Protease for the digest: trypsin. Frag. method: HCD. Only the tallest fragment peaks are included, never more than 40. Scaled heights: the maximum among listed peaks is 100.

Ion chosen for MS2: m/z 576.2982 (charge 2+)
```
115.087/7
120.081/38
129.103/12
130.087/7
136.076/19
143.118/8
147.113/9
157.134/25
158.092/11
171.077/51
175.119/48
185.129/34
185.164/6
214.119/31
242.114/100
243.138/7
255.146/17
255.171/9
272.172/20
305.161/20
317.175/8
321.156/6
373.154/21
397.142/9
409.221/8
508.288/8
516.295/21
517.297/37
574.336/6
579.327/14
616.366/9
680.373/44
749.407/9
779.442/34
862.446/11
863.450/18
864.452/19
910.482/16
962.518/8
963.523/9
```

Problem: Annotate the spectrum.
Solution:
m/z 175.119: y1 +R
m/z 409.221: y3 +AY
m/z 508.288: y4 +V
m/z 579.327: y5 +A
m/z 680.373: y6 +T
m/z 779.442: y7 +V
m/z 910.482: y8 +M
m/z 171.077: b2 +(+42.01)-GA
m/z 242.114: b3 +A
m/z 373.154: b4 +M
m/z 158.092: y1-NH3
m/z 321.156: y2-NH3
m/z 214.119: a3
m/z 136.076: imm. Y

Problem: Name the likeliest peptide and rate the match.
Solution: (+42.01)-GAAMVTAVAYR (99%)